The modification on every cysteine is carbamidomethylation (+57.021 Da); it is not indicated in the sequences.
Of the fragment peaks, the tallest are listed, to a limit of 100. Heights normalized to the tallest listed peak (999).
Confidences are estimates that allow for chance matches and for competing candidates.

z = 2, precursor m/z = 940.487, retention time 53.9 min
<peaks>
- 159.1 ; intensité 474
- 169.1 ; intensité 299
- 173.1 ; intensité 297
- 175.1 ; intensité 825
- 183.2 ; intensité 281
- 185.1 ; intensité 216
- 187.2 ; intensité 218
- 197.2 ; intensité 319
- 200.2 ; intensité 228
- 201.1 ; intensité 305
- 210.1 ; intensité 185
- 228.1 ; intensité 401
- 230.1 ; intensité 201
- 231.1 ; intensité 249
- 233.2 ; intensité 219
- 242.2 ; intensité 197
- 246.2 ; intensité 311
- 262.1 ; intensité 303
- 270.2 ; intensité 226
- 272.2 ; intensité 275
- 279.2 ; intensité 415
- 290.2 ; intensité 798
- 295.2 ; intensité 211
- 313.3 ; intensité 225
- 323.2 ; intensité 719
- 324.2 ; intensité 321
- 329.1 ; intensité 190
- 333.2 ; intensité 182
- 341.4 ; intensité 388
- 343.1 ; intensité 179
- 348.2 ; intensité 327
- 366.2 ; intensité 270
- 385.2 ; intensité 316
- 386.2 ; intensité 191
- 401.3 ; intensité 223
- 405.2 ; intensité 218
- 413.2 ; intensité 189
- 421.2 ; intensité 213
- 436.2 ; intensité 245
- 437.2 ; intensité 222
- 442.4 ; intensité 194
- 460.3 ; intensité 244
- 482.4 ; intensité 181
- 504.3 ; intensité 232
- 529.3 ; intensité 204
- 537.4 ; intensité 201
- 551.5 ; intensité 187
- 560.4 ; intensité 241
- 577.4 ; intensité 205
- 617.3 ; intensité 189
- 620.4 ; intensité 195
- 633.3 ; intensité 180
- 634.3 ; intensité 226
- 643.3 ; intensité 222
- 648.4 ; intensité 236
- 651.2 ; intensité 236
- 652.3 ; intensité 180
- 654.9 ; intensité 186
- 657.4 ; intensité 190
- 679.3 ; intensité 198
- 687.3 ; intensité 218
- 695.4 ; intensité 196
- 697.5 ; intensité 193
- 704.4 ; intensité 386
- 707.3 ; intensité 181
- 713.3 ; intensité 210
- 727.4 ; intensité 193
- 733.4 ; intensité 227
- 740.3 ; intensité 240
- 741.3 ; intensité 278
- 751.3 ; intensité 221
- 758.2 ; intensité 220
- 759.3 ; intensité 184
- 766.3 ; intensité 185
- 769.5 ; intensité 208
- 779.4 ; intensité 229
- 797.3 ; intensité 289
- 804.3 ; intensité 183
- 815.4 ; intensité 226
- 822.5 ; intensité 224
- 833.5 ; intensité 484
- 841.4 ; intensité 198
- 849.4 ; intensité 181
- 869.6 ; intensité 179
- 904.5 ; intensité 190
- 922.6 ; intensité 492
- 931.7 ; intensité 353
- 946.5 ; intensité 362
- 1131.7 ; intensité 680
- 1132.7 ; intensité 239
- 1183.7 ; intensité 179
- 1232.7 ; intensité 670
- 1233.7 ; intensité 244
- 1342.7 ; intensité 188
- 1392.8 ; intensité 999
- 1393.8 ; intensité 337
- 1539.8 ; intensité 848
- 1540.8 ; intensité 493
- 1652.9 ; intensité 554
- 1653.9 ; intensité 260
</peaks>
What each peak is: y12 = 1392.8, y13 = 1539.8, y1 = 175.1, y2 = 290.2, y10 = 1131.7, y11 = 1232.7, y14 = 1652.9, y13 iso1 = 1540.8, y7 = 833.5, b2 = 228.1, b3 = 341.4, y6 = 704.4, y8 = 946.5, precursor-H2O++ = 931.7, y12 iso1 = 1393.8, y2-H2O = 272.2, y14 iso1 = 1653.9, y11 iso1 = 1233.7, y10 iso1 = 1132.7, b5 = 648.4, y4 = 504.3, a2 = 200.2, a3 = 313.3, y3 = 405.2, a5 = 620.4, y5 or y11++ = 617.3
Best candidate: KVLFCTGQIESIVDDR
Chance of being right: 99%
Formula: C81H134N22O27S
Calculated mass: 1878.9509 Da
Share of listed intensity explained: 39%
From protein: 2-oxoglutarate dehydrogenase subunit, putative (Tb11.47.0004, Q387A7)
Protein positions: 878-893
Observed mass: 1878.959 Da
Residues the ladder does not order: K1-V2, G7-Q8, S11-I12

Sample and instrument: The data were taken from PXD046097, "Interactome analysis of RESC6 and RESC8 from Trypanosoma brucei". The origin of the sample is Trypanosoma brucei. Sample details: strain: procyclic form 29-13; material: mitochondrial extract; extract: streptavidin pulldown of biotinylated proteins; genotype: RESC8-TurboID, RESC14 RNAi. The sample was digested using trypsin. Instrument used: Orbitrap Fusion Lumos. Fragmentation used: HCD. Fragment m/z values are accurate only to about 0.5.